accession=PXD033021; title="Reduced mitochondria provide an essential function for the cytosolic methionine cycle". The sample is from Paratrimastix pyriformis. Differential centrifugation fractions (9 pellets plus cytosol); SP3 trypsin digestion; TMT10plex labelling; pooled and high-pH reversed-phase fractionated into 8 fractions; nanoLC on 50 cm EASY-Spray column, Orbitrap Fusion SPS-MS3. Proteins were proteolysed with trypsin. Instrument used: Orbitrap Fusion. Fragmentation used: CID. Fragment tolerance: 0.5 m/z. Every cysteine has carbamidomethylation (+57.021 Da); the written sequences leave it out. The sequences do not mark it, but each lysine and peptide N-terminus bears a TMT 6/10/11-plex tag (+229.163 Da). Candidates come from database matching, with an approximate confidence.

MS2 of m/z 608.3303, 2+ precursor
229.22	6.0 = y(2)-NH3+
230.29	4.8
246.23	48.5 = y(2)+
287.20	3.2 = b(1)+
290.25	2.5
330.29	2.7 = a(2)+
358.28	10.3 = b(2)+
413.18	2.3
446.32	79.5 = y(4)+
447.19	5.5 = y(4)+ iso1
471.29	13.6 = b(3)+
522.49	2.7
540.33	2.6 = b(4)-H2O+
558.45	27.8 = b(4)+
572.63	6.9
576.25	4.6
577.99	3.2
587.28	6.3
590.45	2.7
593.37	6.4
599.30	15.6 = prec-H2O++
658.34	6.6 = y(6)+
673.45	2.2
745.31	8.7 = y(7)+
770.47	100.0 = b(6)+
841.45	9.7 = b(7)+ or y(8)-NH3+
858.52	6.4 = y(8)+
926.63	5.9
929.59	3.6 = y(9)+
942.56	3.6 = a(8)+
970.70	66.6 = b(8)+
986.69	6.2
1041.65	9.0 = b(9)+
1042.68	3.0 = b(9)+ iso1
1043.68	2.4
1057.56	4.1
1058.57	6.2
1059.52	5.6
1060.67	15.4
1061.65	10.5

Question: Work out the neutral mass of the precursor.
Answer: Mass (neutral) 1214.646 Da, computed as (m/z − 1.00728) × 2.

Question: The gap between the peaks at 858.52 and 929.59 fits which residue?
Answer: The difference is 71.07, which corresponds to alanine (A), residue mass 71.04.

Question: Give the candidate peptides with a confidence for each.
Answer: GALSPDAEAR
Estimated confidence: very strong

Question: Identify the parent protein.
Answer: SWI/SNF chromatin-remodeling complex subunit snf22 (PAPYR_3958, A0ABQ8UT29), residues 1802 to 1811.

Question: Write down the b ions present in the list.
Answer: b1, b2, b3, b4, b6, b8 and b9.

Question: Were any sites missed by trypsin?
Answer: The peptide contains none.

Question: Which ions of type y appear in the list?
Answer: y2, y4, y6, y7, y8 and y9.